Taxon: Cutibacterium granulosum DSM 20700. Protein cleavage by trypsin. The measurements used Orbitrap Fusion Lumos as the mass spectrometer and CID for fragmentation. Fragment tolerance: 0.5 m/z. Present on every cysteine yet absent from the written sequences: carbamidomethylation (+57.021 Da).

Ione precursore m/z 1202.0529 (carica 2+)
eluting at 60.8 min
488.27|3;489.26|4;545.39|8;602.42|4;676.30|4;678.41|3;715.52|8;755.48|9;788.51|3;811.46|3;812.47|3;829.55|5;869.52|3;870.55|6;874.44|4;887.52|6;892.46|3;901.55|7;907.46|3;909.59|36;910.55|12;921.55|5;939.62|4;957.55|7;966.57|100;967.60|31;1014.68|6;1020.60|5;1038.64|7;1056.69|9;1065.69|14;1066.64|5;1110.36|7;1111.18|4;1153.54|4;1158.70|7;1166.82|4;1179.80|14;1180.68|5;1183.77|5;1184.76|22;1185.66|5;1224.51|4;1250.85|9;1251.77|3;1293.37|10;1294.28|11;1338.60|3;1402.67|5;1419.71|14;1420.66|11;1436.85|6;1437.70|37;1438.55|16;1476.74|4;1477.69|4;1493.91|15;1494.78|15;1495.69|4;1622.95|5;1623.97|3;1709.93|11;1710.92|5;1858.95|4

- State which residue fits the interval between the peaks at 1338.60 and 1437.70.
  Delta = 99.10; match: valine (V) (residue mass 99.07).

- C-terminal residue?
  It is arginine (R).

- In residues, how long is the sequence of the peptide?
  A total of 25 residues.

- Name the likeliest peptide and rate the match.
  - DMMSGTASEGGEANVGPGPLGAELR	0.99

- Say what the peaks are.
  y4+ at 488.27; y5+ at 545.39; b7-H2O+ at 676.30; y7+ at 755.48; b9-H2O+ at 892.46; y9+ at 909.59; a10+ at 939.62; y10+ at 966.57; y10+ isotope at 967.60; y11+ at 1065.69; y11+ isotope at 1066.64; b12+ at 1153.54; y12+ at 1179.80; y12+ isotope at 1180.68; b13+ at 1224.51; y13+ at 1250.85; y13+ isotope at 1251.77; b14+ at 1338.60; b15-H2O+ at 1419.71; y15+ at 1436.85; b15+ at 1437.70; b15+ isotope at 1438.55; b16-H2O+ at 1476.74; b16-NH3+ at 1477.69; y16+ at 1493.91; b16+ at 1494.78; b16+ isotope at 1495.69; y17+ at 1622.95; y17+ isotope at 1623.97; y18+ at 1709.93; y18+ isotope at 1710.92; b20+ at 1858.95

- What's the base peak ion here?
  The ion at m/z 966.57 is y10+, corresponding to the last 10 residues (GPGPLGAELR), charge 1+.